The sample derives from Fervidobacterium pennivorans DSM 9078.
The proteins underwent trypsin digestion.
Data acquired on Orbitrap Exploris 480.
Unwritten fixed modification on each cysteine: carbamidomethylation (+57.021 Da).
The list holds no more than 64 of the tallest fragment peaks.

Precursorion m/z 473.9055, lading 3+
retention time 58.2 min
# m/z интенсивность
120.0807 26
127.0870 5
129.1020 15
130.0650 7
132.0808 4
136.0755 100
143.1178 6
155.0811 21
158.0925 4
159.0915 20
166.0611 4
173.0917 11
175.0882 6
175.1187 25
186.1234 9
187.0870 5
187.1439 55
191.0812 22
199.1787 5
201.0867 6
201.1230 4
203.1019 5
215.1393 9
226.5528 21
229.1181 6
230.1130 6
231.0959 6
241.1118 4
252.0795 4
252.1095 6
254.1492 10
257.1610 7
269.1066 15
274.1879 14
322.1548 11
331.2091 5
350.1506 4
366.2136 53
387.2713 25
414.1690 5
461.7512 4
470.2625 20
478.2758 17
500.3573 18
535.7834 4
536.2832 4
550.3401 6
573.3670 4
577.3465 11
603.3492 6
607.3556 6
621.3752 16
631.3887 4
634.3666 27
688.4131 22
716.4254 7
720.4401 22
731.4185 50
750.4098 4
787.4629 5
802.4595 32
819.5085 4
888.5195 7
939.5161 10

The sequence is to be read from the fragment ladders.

A neutral mass of 1418.695 Da follows from the precursor at m/z 473.9055 with charge 3+.

Stepping through the y ions from the C-terminus, beginning from water plus a proton (19.018):
y1 175.1187: +156.1009 = R
y2 274.1879: +99.0692 = V
y3 387.2713: +113.0834 = L/I
y4 500.3573: +113.0860 = L/I
y5 631.3887: +131.0314 = M
y6 688.4131: +57.0244 = G
y7 802.4595: +114.0464 = N
y8 939.5161: +137.0566 = H
The last y ion falls 480.19 short of MH+, which corresponds to an unassigned stretch

These singly charged ions give only part of the sequence: [gap 480.19]HNGMLLVR. Each L may be isoleucine.

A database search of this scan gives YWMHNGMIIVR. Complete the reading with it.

480.19 = YWM (calculated 480.183)
The whole peptide comes to 1418.695 Da, against 1418.695 measured.

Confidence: almost certain
Ions assigned: 175.1187 = y1 +R, 274.1879 = y2 +V, 387.2713 = y3 +I, 500.3573 = y4 +I, 631.3887 = y5 +M, 688.4131 = y6 +G, 802.4595 = y7 +N, 939.5161 = y8 +H, 470.2625 = y8 2+, 535.7834 = y9 2+ +M, 350.1506 = b2 +YW, 158.0925 = y1-NH3, 257.1610 = y2-NH3, 461.7512 = y8-NH3 2+, 322.1548 = a2, 136.0755 = immonium Y, 159.0915 = immonium W, 536.2832 = y9 2+ 13C
Likely also present: TLPGVFVGR (2+), giving 215.1393 = b2, 331.2091 = y3, 478.2758 = y4, 577.3465 = y5, 634.3666 = y6, 731.4185 = y7